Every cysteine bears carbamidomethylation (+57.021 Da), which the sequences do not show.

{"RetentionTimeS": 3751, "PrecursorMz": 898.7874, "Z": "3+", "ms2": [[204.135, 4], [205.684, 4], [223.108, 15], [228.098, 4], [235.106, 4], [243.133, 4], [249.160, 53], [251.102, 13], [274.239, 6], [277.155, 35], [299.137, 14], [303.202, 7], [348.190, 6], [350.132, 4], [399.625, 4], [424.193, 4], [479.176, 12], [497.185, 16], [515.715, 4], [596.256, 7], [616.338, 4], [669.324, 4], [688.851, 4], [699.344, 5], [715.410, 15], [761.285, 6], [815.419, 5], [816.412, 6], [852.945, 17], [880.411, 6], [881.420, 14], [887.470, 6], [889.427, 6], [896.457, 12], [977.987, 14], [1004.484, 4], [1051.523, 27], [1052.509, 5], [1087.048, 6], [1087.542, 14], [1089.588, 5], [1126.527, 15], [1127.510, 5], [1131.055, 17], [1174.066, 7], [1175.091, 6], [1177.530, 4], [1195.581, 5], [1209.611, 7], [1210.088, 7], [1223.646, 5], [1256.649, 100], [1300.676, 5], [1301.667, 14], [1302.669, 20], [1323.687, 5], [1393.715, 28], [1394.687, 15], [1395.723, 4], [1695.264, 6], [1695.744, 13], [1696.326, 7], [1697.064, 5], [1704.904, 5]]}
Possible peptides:
1. LYASSAFYSPTLHPTVEDQVELAR (90%)
Mods: none
Theoretical neutral mass: 2693.3337 Da
Mass error: +2.5 ppm
Intensity explained: 60%
Cleavages seen: 10 of 23
Measured neutral mass: 2693.340 Da
Order not fixed by the main ion series: L1-Y2, P10-L12, P14-D18, Q19-R24
Assigned peaks:
223.108: internal-YS-CO
235.106: internal-YA
243.133: internal-EL
249.160: a2
251.102: internal-YS
277.155: b2
348.190: b3
688.851: y12-NH3++
715.410: y6
852.945: y15++
887.470: y16-H2O++
896.457: y16++
977.987: y17++
1051.523: y18++
1087.048: y19++
1087.542: y19++ M+1
1174.066: y21++
1209.611: y22++
1256.649: y11
1301.667: b12
1302.669: b12 M+1
1393.715: y12
1704.904: y15

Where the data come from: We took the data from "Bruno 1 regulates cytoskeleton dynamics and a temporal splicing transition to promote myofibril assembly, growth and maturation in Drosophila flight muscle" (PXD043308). The sample material stems from Drosophila melanogaster. The sample: material: flight muscle. Proteins were proteolysed with trypsin. Recorded with HCD fragmentation (instrument: Q Exactive HF).